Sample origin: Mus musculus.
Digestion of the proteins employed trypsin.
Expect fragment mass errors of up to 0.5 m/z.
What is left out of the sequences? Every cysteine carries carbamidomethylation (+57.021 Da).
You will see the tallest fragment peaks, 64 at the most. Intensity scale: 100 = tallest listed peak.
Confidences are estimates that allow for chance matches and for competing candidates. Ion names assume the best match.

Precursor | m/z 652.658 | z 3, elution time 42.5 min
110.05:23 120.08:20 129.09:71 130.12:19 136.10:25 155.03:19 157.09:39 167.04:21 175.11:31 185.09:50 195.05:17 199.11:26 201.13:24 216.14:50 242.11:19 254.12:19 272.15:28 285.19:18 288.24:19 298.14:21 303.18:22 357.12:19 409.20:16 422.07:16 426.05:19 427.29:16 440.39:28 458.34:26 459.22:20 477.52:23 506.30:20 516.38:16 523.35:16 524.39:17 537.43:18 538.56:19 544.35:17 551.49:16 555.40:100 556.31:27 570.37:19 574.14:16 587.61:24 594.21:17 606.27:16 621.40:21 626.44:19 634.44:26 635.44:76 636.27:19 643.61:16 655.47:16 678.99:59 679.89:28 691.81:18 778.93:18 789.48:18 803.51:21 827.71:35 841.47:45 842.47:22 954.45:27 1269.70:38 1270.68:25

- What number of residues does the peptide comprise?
  Residues: 18.

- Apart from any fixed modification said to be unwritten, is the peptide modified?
  None.

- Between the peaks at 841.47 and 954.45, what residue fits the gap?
  Between the peaks lies a gap of 112.98, matching leucine or isoleucine (L/I), for which the residue mass is 113.08.

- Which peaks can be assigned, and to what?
  y1 175.11
y3 440.39
y7 841.47
y8 954.45
y11 1269.70
y11 2+ 635.44
y12 2+ 678.99
y14 2+ 778.93
b2 216.14
y1-H2O 157.09
b2-NH3 199.11
b3 or y2 303.18
y15 2+ or b16 2+ 827.71
immonium H 110.05
y7 iso1 842.47
y11 iso1 1270.68

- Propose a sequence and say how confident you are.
  TNSPSISPSMLSNAEHKR, probability 99%

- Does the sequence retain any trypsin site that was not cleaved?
  1 missed: after K17.

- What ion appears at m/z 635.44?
  What appears at m/z 635.44 is y11 2+, namely the last 11 residues (PSMLSNAEHKR), charge 2+.

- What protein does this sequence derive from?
  Ataxin-2 (Atxn2, O70305), residues 830 to 847.

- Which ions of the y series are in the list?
  y1, y3, y7, y8, y11, y12 and y14.